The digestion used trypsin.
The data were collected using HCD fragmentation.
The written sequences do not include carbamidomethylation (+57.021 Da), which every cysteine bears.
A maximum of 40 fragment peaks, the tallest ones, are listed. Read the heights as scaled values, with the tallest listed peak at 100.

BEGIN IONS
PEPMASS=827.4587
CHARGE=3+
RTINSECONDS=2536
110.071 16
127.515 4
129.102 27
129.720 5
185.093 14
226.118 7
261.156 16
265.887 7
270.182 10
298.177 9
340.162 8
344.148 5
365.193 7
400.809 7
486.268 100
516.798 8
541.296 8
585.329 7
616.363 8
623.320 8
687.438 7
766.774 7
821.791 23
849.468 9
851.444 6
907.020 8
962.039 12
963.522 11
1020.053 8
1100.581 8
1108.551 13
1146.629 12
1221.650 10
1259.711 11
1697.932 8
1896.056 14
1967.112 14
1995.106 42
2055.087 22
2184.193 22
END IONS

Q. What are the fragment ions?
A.
- 261.156: y2
- 486.268: y4
- 585.329: y5
- 851.444: y7
- 1221.650: y10
- 2055.087: y17
- 185.093: b2
- 298.177: b3
- 541.296: b5
- 516.798: b9^2+
- 1146.629: b10
- 1259.711: b11
- 1896.056: b16
- 1995.106: b17
- 129.102: y1-H2O
- 962.039: y16-NH3^2+
- 270.182: a3
- 1967.112: a17
- 821.791: p-NH3^3+
- 226.118: int(PQ)
- 340.162: int(PQN)
- 365.193: int(IHN)
- 110.071: H immonium

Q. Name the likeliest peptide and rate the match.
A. [Acetyl]-AALKDQLIHNLLKEEHVPQNK 0.99

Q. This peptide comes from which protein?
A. L-lactate dehydrogenase A chain (LDHA, P13491, Oryctolagus cuniculus), residues 2 to 22 (not unique: other genes encoding it, 4).

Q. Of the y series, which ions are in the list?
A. y2, y4, y5, y7, y10 and y17.

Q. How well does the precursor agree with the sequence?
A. Calculated m/z: 827.4588; error: -0.2 ppm.